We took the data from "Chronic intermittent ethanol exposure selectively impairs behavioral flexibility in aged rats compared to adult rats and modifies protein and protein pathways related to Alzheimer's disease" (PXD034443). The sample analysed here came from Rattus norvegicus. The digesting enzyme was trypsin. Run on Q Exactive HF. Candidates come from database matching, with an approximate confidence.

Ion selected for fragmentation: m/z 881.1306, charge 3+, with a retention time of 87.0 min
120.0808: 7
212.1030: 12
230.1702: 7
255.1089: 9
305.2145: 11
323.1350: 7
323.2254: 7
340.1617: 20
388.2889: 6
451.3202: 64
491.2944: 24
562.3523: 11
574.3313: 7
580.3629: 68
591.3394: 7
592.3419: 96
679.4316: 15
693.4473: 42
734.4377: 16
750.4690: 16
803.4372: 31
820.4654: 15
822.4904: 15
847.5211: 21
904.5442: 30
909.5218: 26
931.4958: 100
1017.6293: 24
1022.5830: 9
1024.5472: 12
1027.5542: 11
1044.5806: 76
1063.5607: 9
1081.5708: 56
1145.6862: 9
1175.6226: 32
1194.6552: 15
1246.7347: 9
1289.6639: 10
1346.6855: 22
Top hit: [TMTpro]-WTPNQLMNGTLGDSELEK[TMTpro] 99%
Calculated monoisotopic mass: 2640.3714 Da | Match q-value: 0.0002 | From protein: Small G protein signaling modulator 2 (Sgsm2, A0A0U1RS33) | Residues: 293-310 | Observed mass: 2640.370 Da | Residues whose order the peaks leave open: P3-N4
Peak annotations: PN internal (212.1030), tag ion (305.2145), PNQ internal (340.1617), y1 (451.3202), b1 (491.2944), y2-H2O (562.3523), b2-H2O (574.3313), y2 (580.3629), b2 (592.3419), y3 (693.4473), b4 (803.4372), y4 (822.4904), y5 (909.5218), b5 (931.4958), y6 (1024.5472), b6-NH3 (1027.5542), b6 (1044.5806), y7-H2O (1063.5607), y7 (1081.5708), b7 (1175.6226), y8 (1194.6552), b8 (1289.6639), b9 (1346.6855)